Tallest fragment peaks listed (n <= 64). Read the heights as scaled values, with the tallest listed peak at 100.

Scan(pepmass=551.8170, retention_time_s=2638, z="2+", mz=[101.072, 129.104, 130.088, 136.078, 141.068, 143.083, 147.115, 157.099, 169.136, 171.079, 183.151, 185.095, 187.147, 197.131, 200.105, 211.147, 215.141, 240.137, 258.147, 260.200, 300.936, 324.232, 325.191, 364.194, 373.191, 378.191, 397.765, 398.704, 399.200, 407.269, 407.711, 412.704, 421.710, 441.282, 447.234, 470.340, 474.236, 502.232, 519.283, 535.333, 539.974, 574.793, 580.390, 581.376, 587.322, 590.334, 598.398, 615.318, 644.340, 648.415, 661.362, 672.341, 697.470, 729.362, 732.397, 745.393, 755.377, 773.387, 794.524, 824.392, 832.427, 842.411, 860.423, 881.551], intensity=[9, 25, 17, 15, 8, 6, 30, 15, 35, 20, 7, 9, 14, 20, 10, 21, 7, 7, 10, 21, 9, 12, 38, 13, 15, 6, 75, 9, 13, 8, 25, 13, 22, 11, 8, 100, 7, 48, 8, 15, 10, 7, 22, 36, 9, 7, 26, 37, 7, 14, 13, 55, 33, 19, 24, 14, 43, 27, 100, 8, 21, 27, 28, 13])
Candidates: {"GVTLAAAIDSGK": 0.90}
Mods: none
Elemental formula: C47H83N13O17
Calculated monoisotopic mass: 1101.6030 Da
Matched intensity: 11%
Bond coverage: 6 of 11
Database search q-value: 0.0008
Measured neutral mass: 1101.619 Da
Order not shown by the fragments: G1-V2, I8-G11
What each peak is: y1 = 147.115; y5 = 519.283; y7 = 661.362; y8 = 732.397; b2 = 157.099; b3 = 258.147; y1-NH3 = 130.088; b3-H2O = 240.137; a2 = 129.104
Likely co-fragmented peptide: TRDELGTSPVQPLIK, 3+, precursor 551.98. Ions: y2 = 260.200; b3 = 373.191; y4 = 470.340; b4 = 502.232; y5 = 598.398; b5 = 615.318; b6 = 672.341; y6 = 697.470; b7 = 773.387; y7 = 794.524; b8 = 860.423; y8 = 881.551

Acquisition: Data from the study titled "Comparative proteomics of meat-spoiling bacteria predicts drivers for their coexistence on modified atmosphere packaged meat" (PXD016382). Experimental condition: material: bacterial cells; medium: meat simulation medium; time: exponential growth phase. Cleavage enzyme: trypsin. Tandem mass spectra were obtained on Q Exactive HF-X by means of HCD fragmentation.